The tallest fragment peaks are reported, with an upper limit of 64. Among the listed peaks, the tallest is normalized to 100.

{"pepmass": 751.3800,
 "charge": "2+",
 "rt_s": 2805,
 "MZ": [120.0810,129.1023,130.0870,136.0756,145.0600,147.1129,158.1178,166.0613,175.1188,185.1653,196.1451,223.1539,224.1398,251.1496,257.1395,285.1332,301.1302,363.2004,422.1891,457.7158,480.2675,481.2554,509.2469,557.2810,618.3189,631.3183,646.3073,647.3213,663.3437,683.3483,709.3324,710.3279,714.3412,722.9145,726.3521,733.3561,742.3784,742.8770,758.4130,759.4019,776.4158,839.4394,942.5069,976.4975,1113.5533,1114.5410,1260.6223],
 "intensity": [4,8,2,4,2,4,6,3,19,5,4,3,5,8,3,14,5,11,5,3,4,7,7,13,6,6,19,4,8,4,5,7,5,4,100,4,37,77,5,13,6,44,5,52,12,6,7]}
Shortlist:
* QLFHHLPHETSR (prob. 90%)
Mods: none
Molecular formula: C67H100N22O18
Intensity explained: 77%
Protein match: E3 SUMO-protein ligase RanBP2 (RANBP2, P49792)
Precursor neutral mass: 1500.745 Da
Residues whose order the peaks leave open: Q1-L2, P7-E9, T10-S11
Annotated peaks: 120.0810 [F immonium] | 175.1188 [y1] | 223.1539 [HL-CO internal] | 224.1398 [b2-H2O] | 251.1496 [HL internal] | 257.1395 [FH-CO internal] | 285.1332 [FH internal] | 363.2004 [y3] | 509.2469 [b4-NH3] | 557.2810 [y9^2] | 646.3073 [b5-NH3] | 709.3324 [y6-NH3] | 726.3521 [y6] | 742.3784 [precursor-H2O^2] | 742.8770 [precursor-NH3^2] | 758.4130 [b6-H2O] | 776.4158 [b6] | 839.4394 [y7] | 976.4975 [y8] | 1113.5533 [y9] | 1260.6223 [y10]

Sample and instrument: Source species: Homo sapiens. Experimental condition: run type: fraction series; strain: HEK293; material: cells; dose: 250 µg peptide; fraction: 06. Proteins were proteolysed with trypsin. The fragments were produced by HCD.